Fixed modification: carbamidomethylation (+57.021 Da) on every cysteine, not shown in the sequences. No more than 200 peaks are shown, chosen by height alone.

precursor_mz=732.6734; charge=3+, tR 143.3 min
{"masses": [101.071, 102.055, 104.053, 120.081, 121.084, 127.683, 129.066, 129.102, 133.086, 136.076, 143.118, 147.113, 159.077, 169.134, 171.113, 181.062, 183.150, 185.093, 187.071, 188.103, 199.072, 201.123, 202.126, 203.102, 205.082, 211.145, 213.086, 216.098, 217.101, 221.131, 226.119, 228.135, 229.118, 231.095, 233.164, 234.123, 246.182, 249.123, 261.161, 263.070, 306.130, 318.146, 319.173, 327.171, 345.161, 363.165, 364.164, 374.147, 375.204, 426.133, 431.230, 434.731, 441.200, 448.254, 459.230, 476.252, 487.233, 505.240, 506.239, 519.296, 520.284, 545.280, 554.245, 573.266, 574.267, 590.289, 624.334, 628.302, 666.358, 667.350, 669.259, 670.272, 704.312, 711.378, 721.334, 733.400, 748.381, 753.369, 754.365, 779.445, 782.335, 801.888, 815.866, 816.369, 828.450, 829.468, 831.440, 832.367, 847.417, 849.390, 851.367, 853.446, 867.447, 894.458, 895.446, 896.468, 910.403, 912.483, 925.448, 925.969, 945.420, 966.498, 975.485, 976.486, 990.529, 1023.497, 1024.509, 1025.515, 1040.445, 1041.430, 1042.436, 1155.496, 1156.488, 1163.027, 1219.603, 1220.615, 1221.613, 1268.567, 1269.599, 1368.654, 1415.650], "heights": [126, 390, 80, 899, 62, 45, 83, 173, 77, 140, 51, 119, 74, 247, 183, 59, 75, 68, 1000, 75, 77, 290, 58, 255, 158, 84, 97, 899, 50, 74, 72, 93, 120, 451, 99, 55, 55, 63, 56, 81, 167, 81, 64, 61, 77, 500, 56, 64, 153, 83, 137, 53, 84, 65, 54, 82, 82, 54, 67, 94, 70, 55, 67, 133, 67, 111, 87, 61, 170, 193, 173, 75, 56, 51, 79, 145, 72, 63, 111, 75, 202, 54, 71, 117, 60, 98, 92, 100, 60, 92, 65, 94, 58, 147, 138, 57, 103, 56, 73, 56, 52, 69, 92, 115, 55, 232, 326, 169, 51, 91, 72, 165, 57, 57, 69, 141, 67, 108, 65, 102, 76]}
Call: TNFLNMQIDKYM(ox)DLFTEG
Match probability: 99%
PTMs: oxidation on M12
Calculated monoisotopic mass: 2194.9915 Da
Backbone bonds with an ion: 10 of 17
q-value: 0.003
Source protein: Probable 2-methylcitrate dehydratase (PDH1, Q12428)
Location: 499-516
Stretches of unproven order: T1-N2, I8-Y11, M12-D13, L14-F15, E17-G18
Interpreted peaks: 101.071 [Q immonium], 102.055 [E immonium], 104.053 [M immonium], 120.081 [F immonium], 121.084 [F immonium isotope], 136.076 [Y immonium], 187.071 [y2-H2O], 188.103 [a2], 199.072 [b2-NH3], 205.082 [y2], 216.098 [b2], 217.101 [b2 isotope], 306.130 [y3], 363.165 [b3], 374.147 [internal-NMQ], 375.204 [internal-NFL], 426.133 [internal-YM(ox)D], 448.254 [a4], 476.252 [b4], 487.233 [internal-LNMQ], 573.266 [b5-NH3], 574.267 [b5-NH3 isotope], 590.289 [b5], 704.312 [b6-NH3], 721.334 [b6], 815.866 [b13++], 816.369 [b13++ isotope], 832.367 [b7-NH3], 849.390 [b7], 1368.654 [b11]

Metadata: Origin (species): Saccharomyces cerevisiae. The sample: material: mitochondria. Proteins were digested with trypsin. The instrument used was Orbitrap Exploris 480.